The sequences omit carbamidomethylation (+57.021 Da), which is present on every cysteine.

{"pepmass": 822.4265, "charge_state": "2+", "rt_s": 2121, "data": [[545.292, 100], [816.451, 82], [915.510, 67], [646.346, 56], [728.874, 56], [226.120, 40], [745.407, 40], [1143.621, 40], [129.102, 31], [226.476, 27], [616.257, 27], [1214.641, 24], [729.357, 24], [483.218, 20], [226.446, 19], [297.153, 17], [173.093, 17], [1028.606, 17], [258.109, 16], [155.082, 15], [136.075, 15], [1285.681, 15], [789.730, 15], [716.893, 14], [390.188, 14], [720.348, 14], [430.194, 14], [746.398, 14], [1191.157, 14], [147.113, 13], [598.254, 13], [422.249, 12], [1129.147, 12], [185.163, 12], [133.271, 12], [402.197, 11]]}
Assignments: y1-H2O (129.10) | y1 (147.11) | b2-H2O (155.08) | b2 (173.09) | b3-H2O (226.12) | int. ADA (258.11) | a5 (402.20) | b5 (430.19) | b6-H2O (483.22) | y5 (545.29) | b7-H2O (598.25) | b7 (616.26) | y6 (646.35) | y7 (745.41) | y8 (816.45) | y9 (915.51) | y10 (1028.61) | y11 (1143.62) | y12 (1214.64) | y13 (1285.68)
Peptide call: ATADAADIVAVTPVDSK (prob. 99%)
Elemental formula: C70H118N18O27 | Monoisotopic mass: 1642.8414 Da | Error: -1.8 ppm | Intensity explained: 69% | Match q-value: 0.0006 | Neutral mass: 1642.838 Da

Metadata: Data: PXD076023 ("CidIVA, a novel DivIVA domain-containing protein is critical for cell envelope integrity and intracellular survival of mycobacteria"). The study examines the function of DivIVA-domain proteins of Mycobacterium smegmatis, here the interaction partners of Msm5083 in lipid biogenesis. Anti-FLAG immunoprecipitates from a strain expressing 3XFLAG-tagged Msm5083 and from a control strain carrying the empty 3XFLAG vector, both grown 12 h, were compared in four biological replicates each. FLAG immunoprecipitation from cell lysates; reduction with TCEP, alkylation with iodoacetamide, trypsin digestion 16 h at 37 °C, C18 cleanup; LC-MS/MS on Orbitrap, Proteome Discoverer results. Recorded for this sample: organism: Mycobacterium smegmatis; material: cell lysate immunoprecipitate; treatment: anti-FLAG pull-down; time: 12 h growth. Protein cleavage by trypsin. The measurements used orbitrap as the mass spectrometer and HCD for fragmentation.